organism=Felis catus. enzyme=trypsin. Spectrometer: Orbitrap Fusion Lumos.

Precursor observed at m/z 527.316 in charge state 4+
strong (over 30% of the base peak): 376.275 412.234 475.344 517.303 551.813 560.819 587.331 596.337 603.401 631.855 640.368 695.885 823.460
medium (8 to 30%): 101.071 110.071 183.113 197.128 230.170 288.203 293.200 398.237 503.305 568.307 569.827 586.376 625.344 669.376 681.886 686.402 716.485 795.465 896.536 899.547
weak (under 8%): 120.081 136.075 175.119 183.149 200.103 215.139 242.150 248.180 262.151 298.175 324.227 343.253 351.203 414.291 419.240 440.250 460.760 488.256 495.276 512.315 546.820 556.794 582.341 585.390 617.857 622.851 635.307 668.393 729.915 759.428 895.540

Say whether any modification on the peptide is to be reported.
Yes, the peptide has a TMT 6/10/11-plex tag on the N-terminus and a TMT 6/10/11-plex tag on K15.

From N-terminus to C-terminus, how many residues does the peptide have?
15 residues.

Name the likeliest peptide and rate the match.
* (tmt)-LQQSHPLSAAQIQVK(tmt) [0.99]

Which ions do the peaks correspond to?
376.275  y1
631.855  b10++
587.331  b9-H2O++
475.344  y2
695.885  b11++
596.337  b9++
823.460  b5
603.401  y3
551.813  b8-H2O++
517.303  b7++
560.819  b8++
412.234  b5++
586.376  y3-NH3
230.170  cleaved tag
669.376  b4-NH3
686.402  b4
101.071  immonium Q
795.465  a5
716.485  y4
110.071  immonium H
568.307  internal PLSAAQ
582.341  b3-NH3
460.760  b6++
298.175  internal PLS
585.390  y3-H2O
622.851  b10-H2O++
242.150  internal QI
668.393  b4-H2O
200.103  internal AQ
343.253  b1
440.250  internal PLSAA

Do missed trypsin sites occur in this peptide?
The peptide contains none.